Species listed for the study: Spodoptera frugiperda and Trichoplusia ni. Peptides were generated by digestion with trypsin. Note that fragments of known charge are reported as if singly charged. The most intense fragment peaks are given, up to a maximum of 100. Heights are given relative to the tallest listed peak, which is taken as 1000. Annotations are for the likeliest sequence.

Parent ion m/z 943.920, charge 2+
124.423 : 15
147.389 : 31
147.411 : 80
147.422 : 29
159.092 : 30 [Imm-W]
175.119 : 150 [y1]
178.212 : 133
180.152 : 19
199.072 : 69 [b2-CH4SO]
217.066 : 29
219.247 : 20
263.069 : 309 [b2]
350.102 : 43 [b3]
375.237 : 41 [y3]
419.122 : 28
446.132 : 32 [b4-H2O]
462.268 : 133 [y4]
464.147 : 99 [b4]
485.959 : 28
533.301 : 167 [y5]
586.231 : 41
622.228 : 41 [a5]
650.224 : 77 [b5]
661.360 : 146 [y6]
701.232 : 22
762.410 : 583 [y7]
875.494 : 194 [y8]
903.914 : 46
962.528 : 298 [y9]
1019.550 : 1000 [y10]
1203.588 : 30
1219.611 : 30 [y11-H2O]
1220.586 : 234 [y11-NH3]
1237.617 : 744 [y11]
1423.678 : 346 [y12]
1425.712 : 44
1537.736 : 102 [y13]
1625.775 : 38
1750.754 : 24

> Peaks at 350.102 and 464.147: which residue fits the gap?
The residue matching the gap of 114.045 is asparagine (N), residue mass 114.043.

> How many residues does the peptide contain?
Residue count: 16.

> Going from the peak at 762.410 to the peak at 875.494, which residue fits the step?
A difference of 113.084 is observed; it matches leucine or isoleucine (L/I), residue mass 113.084.

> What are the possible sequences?
M[+15.9949]DSNWW[+31.9898]GSITQASTVR
P(correct): 90%

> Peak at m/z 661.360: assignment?
m/z 661.360 is assigned as y6, that is, the last 6 residues (QASTVR), charge 1+.

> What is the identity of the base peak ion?
The peak at m/z 1019.550 belongs to y10, i.e. the last 10 residues (GSITQASTVR), charge 1+.

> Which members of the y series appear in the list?
y1, y3, y4, y5, y6, y7, y8, y9, y10, y11, y12 and y13.

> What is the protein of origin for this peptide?
Inositol-3-phosphate synthase (LOC118271915, A0A9R0DMG0, Spodoptera frugiperda), residues 94 to 109 (shared; other genes: 2).